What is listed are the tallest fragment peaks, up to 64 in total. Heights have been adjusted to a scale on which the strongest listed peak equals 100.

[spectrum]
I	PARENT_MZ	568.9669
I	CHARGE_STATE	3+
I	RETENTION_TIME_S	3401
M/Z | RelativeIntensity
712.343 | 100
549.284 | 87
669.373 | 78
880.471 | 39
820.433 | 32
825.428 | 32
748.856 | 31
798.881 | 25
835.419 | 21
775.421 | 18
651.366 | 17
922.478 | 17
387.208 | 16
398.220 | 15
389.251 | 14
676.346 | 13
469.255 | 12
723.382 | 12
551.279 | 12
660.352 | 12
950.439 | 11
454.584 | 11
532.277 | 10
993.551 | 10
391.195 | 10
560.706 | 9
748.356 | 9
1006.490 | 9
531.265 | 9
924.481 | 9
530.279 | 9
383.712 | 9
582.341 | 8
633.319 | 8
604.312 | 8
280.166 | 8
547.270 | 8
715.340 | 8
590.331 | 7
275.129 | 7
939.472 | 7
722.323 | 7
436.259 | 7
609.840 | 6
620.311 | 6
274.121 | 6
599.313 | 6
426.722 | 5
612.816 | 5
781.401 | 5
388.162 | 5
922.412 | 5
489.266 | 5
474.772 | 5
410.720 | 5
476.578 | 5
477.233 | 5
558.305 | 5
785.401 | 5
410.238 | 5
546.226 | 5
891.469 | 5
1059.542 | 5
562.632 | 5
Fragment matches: {"383.71": "b7^2", "389.25": "y3", "391.20": "NIY internal", "398.22": "b3", "469.26": "b4", "531.27": "y4-18", "549.28": "y4", "582.34": "b5", "651.37": "b6-18", "669.37": "b6", "712.34": "y5", "825.43": "y6", "880.47": "b8", "939.47": "y7", "993.55": "b9"}
Candidate: FIHALSPNIYC(+57.02)TLR
Conf.: 99%
Alternative assignments: none
Mods: carbamidomethylation on C11 | Theoretical neutral mass: 1703.8817 Da | Error: -1.7 ppm | Share of listed intensity explained: 49% | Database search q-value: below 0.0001 | Stretches of unproven order: F1-H3, T12-R14

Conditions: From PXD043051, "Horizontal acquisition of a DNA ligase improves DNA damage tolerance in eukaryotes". In terms of species, the sample is from Adineta vaga. Bdelloid rotifer Adineta vaga was exposed to X-ray radiation and its soluble proteome was compared with non-irradiated animals at several times after irradiation. The aim was to find proteins induced by ionizing radiation, such as a horizontally acquired DNA ligase. Recorded for this sample: material: whole animal soluble protein extract. Protease for the digest: trypsin. The mass spectrometer used for acquisition was timsTOF Pro.